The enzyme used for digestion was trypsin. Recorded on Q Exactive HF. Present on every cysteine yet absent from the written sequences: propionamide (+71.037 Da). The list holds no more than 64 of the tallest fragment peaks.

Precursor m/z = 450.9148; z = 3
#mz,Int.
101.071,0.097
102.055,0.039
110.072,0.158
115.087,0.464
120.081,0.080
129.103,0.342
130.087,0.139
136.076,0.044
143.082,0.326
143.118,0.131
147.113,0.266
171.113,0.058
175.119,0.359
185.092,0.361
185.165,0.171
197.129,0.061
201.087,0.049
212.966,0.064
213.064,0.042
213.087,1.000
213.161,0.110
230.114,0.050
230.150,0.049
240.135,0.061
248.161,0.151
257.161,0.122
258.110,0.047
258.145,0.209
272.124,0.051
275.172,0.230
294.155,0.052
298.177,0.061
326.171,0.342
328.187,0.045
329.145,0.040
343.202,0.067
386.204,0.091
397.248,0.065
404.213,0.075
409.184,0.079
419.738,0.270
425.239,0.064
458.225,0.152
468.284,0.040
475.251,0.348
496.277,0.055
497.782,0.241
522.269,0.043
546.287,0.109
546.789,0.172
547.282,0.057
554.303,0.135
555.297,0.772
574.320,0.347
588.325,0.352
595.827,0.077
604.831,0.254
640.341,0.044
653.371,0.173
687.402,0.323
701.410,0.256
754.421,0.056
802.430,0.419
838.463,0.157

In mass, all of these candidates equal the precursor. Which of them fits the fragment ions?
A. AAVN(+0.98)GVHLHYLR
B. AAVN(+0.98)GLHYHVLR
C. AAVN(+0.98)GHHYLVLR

Answer A: AAVN(+0.98)GVHLHYLR. b and y ion matches: 9 for A, 7 for B and 6 for C.

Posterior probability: 0.99
Matched peaks:
mz,ion
110.072,imm H
115.087,a2
136.076,imm Y
143.082,b2
175.119,y1
272.124,internal VN(+0.98)G
294.155,internal GVH
409.184,internal N(+0.98)GVH
419.738,y6++
497.782,y8++
555.297,y9++
588.325,y4
604.831,y10++
701.410,y5
838.463,y6